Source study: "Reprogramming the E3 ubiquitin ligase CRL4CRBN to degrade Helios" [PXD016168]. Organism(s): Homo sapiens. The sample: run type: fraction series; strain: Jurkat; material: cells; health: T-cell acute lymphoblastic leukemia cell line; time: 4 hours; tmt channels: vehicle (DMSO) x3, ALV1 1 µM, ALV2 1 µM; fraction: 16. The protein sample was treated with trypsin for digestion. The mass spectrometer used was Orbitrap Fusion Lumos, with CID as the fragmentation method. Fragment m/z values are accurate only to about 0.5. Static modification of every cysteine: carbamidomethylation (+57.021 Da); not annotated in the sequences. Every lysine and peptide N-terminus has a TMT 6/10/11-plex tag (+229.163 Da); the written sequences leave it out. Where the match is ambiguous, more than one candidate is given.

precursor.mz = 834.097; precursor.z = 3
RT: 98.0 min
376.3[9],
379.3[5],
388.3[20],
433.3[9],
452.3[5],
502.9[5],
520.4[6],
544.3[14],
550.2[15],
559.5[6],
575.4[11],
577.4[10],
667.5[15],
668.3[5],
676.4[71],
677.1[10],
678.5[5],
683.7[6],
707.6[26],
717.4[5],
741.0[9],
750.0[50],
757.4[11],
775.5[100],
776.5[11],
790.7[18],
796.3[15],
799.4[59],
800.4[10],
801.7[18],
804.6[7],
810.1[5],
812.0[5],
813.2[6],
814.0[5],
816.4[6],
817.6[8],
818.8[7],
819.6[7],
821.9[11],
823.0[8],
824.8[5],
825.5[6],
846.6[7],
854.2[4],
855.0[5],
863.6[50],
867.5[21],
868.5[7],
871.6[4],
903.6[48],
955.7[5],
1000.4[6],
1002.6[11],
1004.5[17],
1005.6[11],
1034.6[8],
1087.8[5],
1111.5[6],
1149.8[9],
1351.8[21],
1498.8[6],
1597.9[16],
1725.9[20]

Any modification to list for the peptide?
No, none.

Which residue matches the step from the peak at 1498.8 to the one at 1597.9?
The difference is 99.1, which corresponds to valine (V), residue mass 99.1.

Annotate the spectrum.
y_1	376.3
y_2	433.3
y_3	520.4
y_4	577.4
y_5	678.5
y_6	775.5
y_6++	388.3
y_7	846.6
y_8	903.6
y_8++	452.3
y_9	1002.6
y_10	1149.8
y_10++	575.4
b_3	544.3
b_4	707.6
b_10	1351.8
b_10++	676.4
b_11	1498.8
b_11++	750.0
b_12	1597.9
b_12++	799.4
b_14	1725.9
b_14++	863.6
b_18++	1034.6
y_4-H2O	559.5
y_6-H2O	757.4
b_10-H2O++	667.5
b_11-H2O++	741.0
b_12-H2O++	790.7
y_6 13C	776.5

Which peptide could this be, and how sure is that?
#1 NTVYNSDDNVFVGAPTGSGK, 0.99

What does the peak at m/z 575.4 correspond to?
That's y_10++ at m/z 575.4, in other words the last 10 residues (FVGAPTGSGK), charge 2+.

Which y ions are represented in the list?
y1, y2, y3, y4, y5, y6, y7, y8, y9 and y10.

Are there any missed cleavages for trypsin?
No site was missed.